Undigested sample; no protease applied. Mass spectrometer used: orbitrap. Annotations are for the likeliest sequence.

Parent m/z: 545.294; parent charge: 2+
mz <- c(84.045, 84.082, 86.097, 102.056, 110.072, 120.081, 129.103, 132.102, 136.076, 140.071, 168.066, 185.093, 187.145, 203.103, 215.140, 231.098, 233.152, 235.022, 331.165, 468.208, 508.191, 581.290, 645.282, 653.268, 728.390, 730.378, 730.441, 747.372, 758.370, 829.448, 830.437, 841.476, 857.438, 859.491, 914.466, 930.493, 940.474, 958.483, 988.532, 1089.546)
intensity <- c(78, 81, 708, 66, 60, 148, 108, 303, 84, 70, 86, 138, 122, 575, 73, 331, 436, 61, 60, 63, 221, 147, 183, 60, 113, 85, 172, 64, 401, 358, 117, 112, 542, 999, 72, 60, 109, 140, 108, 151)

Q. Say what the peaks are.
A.
| m/z | ion |
|---|---|
| 132.102 | y1 +I |
| 233.152 | y2 +T |
| 730.441 | y6 |
| 859.491 | y7 +E |
| 988.532 | y8 +E |
| 231.098 | b2 +TE |
| 645.282 | b5 +EER |
| 758.370 | b6 +L |
| 857.438 | b7 +V |
| 958.483 | b8 +T |
| 215.140 | y2-H2O |
| 841.476 | y7-H2O |
| 940.474 | b8-H2O |
| 203.103 | a2 |
| 730.378 | a6 |
| 829.448 | a7 |
| 930.493 | a8 |
| 84.045 | imm. E-H2O |
| 86.097 | imm. L/I |
| 102.056 | imm. E |

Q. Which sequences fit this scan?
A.
  TEEERLVTI (near certain)

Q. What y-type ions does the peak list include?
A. y1, y2, y6, y7 and y8.